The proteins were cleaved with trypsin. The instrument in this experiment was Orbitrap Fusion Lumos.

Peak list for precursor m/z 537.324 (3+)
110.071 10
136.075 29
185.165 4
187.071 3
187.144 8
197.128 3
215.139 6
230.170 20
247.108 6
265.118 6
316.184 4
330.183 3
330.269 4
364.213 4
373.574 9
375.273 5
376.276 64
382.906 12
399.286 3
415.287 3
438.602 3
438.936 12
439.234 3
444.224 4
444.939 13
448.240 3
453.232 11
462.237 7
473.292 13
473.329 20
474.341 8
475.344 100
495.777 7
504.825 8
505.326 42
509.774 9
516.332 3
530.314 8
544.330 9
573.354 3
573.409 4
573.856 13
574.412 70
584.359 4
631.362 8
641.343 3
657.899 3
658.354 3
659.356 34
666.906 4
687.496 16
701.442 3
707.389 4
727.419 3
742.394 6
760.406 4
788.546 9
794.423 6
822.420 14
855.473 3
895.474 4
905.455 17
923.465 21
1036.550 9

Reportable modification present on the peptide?
Yes, report a TMT 6/10/11-plex tag on K2 and a TMT 6/10/11-plex tag on K10.

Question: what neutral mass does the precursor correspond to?
Applying (m/z − 1.00728) × 3 yields 1608.950 Da.

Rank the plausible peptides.
1. DK(+229.16)GEYTLVVK(+229.16) (prob. 99%)

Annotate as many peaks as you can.
ion	m/z
y1	376.276
y2	475.344
y3	574.412
y4	687.496
y5	788.546
b2	473.292
b3	530.314
b4	659.356
b4²⁺	330.183
b5	822.420
b6	923.465
b6²⁺	462.237
b7	1036.550
b4-H2O	641.343
b6-H2O	905.455
b6-H2O²⁺	453.232
b7-H2O²⁺	509.774
a4	631.362
a5	794.423
a6	895.474
internal GE	187.071
internal TL-CO	187.144
internal TL-H2O	197.128
internal TL	215.139
internal YT-H2O	247.108
internal YT	265.118
internal K(+229.16)G	415.287
internal K(+229.16)GE	544.330
internal K(+229.16)GEY	707.389
imm Y	136.075
cleaved tag	230.170

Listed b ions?
b2, b3, b4, b5, b6 and b7.

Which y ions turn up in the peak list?
y1, y2, y3, y4 and y5.